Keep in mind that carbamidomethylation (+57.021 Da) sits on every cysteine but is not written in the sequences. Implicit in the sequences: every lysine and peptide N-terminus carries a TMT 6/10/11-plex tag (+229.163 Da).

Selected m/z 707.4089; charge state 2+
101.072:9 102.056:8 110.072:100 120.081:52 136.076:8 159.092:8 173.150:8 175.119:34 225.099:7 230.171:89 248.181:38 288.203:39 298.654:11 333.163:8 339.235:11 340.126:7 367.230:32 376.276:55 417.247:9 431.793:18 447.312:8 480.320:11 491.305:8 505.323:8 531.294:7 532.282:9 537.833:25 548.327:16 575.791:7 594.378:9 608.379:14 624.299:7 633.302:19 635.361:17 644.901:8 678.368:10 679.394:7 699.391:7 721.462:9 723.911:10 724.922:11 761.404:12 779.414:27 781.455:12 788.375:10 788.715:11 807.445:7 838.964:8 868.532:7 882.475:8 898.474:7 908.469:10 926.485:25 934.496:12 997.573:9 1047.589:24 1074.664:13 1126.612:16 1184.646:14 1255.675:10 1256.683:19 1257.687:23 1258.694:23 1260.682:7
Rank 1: HLQLFEELR
Match confidence: firm, 99%
Formula: C62[13C]4H105N16[15N]O17 | Precursor mass error: +3.8 ppm | Share of listed intensity explained: 44% | Cleavages seen: 8 of 8 | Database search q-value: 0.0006 | Peptide ends: one end was not made by the enzyme
Peaks accounted for:
  101.072 Imm-Q
  102.056 Imm-E
  110.072 Imm-H
  120.081 Imm-F
  175.119 y1
  230.171 cleaved tag
  288.203 y2
  339.235 a1
  367.230 b1
  417.247 y3
  480.320 b2
  608.379 b3
  721.462 b4
  868.532 b5
  934.496 y7
  997.573 b6
  1047.589 y8
  1126.612 b7

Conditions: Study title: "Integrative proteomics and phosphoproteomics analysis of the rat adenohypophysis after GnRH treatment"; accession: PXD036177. Sample from Rattus norvegicus. Recorded for this sample: material: adenohypophysis; multiplexed conditions: negative control and GnRH (gonadorelin) treated. Proteolysis was carried out with trypsin. Data were collected with HCD fragmentation on Q Exactive HF.